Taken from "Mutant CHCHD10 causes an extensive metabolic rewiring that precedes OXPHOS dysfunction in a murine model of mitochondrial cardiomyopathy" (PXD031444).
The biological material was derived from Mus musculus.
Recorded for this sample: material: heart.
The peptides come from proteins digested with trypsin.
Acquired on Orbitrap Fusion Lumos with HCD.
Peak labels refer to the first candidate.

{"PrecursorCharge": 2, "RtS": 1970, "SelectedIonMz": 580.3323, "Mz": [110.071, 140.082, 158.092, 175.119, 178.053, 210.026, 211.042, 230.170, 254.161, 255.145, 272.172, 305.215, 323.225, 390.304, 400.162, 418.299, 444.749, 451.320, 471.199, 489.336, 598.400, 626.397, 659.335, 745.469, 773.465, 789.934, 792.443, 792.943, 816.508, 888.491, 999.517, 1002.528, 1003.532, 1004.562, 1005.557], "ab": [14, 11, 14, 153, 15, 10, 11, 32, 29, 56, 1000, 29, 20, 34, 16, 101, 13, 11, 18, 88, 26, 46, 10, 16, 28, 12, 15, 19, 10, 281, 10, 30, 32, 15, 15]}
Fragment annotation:
  175.119 y1+ +R
  272.172 y2+ +P
  418.299 b1+ +[TMTpro]-L
  489.336 b2+ +A
  626.397 b3+ +H
  773.465 b4+ +F
  888.491 b5+ +D
  444.749 b5++
  158.092 y1-NH3+
  254.161 y2-H2O+
  255.145 y2-NH3+
  390.304 a1+
  598.400 a3+
  745.469 a4+
  400.162 int(HFD)
  471.199 int(AHFD)
  110.071 imm(H)
  305.215 intact tag
Possible peptides:
1. [TMTpro]-LAHFDPR - almost certain
Theoretical neutral mass: 1158.6470 Da
Intensity explained: 88%
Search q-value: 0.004